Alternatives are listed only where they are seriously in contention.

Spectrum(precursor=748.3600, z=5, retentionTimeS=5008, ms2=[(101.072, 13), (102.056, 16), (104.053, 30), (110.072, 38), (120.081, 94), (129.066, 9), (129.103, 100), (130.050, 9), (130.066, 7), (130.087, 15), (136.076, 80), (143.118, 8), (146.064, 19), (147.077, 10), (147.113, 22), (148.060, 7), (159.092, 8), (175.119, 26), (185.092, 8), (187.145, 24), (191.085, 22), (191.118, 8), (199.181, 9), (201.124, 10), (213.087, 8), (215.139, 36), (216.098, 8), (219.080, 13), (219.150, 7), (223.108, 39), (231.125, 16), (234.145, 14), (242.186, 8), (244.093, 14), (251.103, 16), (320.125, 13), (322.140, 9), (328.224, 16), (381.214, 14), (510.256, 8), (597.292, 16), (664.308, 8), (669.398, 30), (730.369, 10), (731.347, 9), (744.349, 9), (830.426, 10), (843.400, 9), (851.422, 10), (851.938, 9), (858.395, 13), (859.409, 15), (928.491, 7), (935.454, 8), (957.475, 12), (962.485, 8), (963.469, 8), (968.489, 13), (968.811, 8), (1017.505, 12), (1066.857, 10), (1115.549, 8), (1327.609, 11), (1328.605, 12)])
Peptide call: M[Oxidation]SSYAFFVQTC[Carbamidomethyl]REEHKKKHPDASVNFSEFSK
Assignment confidence: good, 85%
Competing matches: none of these - speculative, 15%
Mods: oxidation on M1 and carbamidomethylation on C11 | Formula: C165H245N45O51S2 | Calculated mass: 3736.7403 Da | Error: +6.2 ppm | Explained intensity: 51% | Bonds covered: 11 of 30 | Protein: High mobility group protein B1 (HMGB1, P09429) | Residues: 13-43 | Protein's organism: Homo sapiens | Order taken from the database: M1-F7, V8-H19, P20-D21, A22-S23
Identified fragments: 101.072 [imm(Q)], 102.056 [imm(E)], 104.053 [imm(M)], 110.072 [imm(H)], 120.081 [imm(F)], 129.103 [y1-H2O], 130.087 [y1-NH3], 136.076 [imm(Y)], 147.113 [y1], 234.145 [y2], 322.140 [SYA internal], 381.214 [y3], 510.256 [y4], 597.292 [y5], 664.308 [y12²⁺], 744.349 [y6], 851.938 [y15-H2O²⁺], 858.395 [y7], 957.475 [y8], 963.469 [y24³⁺], 1115.549 [y10], 1327.609 [y12], 1328.605 [y12 iso1]

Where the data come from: The sample comes from Homo sapiens. Sample details: material: peripheral blood mononuclear cells; treatment: inflammatory stimulation plus dexamethasone; extract: nuclear proteins; method: Q Exactive LC-MS/MS. Protease: trypsin. Precursor fragmentation: HCD.